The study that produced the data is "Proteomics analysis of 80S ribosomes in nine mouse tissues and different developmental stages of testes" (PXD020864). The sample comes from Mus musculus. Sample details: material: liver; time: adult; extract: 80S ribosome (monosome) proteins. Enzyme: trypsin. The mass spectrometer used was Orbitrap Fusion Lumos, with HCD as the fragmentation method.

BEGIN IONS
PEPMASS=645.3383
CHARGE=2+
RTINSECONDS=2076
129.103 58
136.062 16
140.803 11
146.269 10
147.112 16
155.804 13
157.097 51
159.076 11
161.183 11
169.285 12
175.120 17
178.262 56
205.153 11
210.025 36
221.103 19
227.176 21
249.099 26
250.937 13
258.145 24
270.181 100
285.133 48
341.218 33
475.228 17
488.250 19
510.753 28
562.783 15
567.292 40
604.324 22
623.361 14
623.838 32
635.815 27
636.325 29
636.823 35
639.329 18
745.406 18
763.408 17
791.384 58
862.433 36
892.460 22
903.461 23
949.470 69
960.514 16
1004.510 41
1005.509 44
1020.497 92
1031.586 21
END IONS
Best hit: (+43.01)-LLASAGSNKEEK - 80%
Assigned peaks: 270.18 = b2 | 1020.50 = y10 | 949.47 = y9 | 791.38 = y7 | 129.10 = a1 | 157.10 = b1 | 567.29 = y11^2 | 862.43 = y8 | 636.82 = prec-17^2 | 341.22 = b3 | 636.33 = prec-18^2 | 510.75 = y10^2 | 258.15 = y2-18 | 475.23 = y9^2 | 147.11 = y1 | 159.08 = AS internal